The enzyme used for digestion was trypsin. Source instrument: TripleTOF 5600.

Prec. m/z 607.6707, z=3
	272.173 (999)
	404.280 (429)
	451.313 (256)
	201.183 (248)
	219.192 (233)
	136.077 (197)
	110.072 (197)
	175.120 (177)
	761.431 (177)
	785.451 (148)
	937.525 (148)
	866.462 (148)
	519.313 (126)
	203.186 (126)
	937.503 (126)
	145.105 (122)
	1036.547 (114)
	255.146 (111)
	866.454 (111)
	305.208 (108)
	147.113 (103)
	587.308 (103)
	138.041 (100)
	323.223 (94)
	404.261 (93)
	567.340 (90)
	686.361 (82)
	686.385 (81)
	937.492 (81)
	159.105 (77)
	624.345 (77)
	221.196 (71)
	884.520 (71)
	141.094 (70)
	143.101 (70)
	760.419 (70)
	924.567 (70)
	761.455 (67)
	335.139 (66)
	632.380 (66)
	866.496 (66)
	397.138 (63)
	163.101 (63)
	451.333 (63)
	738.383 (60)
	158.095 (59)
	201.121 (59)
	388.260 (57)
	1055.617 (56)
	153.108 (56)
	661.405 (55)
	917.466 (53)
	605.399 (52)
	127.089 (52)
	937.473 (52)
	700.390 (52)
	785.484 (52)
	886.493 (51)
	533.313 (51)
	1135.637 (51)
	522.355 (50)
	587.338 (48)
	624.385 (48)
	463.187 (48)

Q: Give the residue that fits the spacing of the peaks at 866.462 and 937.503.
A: It works out to 71.041, which fits alanine (A) (residue mass 71.037).

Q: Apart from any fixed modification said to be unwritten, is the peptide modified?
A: Yes; an iTRAQ 8-plex tag on the N-terminus.

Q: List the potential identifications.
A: (+304.21)-VYGNQAVVVSIDPR
Confidence in the match: 99%

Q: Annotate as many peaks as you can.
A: [(136.077, "Y immonium"), (158.095, "y1-17"), (175.120, "y1"), (201.121, "int(SI)"), (255.146, "y2-17"), (272.173, "y2"), (404.280, "b1"), (533.313, "y10-18^2"), (567.340, "b2"), (587.308, "y5"), (686.385, "y6"), (785.451, "y7"), (866.462, "b5"), (866.496, "y8-18"), (884.520, "y8"), (937.503, "b6"), (1135.637, "b8")]

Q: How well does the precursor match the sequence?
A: The calculated value is m/z 607.6772, and the resulting error is -10.8 ppm.